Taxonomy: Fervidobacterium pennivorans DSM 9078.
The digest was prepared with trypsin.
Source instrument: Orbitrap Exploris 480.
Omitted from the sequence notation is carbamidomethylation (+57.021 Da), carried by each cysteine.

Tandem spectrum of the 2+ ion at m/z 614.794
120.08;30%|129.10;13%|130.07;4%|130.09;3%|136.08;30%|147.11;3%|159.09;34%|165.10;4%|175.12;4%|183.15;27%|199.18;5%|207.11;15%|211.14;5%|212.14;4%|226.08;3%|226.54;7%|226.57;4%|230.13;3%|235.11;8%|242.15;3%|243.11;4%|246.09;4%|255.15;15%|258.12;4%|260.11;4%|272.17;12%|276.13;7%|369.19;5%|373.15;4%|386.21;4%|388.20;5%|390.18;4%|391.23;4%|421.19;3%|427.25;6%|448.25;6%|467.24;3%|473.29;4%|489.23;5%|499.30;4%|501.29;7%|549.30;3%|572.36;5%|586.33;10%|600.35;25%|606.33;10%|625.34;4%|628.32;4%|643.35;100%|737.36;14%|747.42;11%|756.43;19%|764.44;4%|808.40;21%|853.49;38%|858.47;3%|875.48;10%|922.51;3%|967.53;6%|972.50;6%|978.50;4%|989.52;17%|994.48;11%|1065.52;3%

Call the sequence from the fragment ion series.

Precursor m/z = 614.794, charge = 2+, neutral mass = 1227.573 Da.

y ladder from the C-terminus, baseline water + proton = 19.018:
y1 147.11: +128.09 = K
y3 391.23: +244.12 = a gap that may be F + P, or L/I + M (this step gives no order)
y4 448.25: +57.02 = G
y5 549.30: +101.05 = T
y6 606.33: +57.03 = G
y7 737.36: +131.03 = M
y8 808.40: +71.04 = A
y9 994.48: +186.08 = W
y10 1065.52: +71.04 = A
Delta mass, final y ion to intact peptide (MH+): 163.06 = Y

From a start of one proton (1.007), the b ions read from the N-terminal end:
b2 235.11: +234.10 = a gap that may be A + Y, or F + S, or H + P (this step gives no order)
b3 421.19: +186.08 = W

These steps get as far as YAWAMGTG[244.12 Da]K, leaving the gaps open.

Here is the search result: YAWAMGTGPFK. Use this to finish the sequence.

PF accounts for the 244.12 gap (calc. 244.121).
Whole peptide: calculated 1227.575 Da, measured 1227.573.

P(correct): 99%
Fragment matches: 159.09 = imm. W, 120.08 = imm. F, 136.08 = imm. Y, 808.40 = y8, 207.11 = a2, 737.36 = y7, 129.10 = y1-H2O, 994.48 = y9, 606.33 = y6, 235.11 = b2, 448.25 = y4, 369.19 = y7++, 489.23 = y9-NH3++, 391.23 = y3, 260.11 = int AMG, 421.19 = b3, 147.11 = y1, 549.30 = y5, 130.09 = y1-NH3, 1065.52 = y10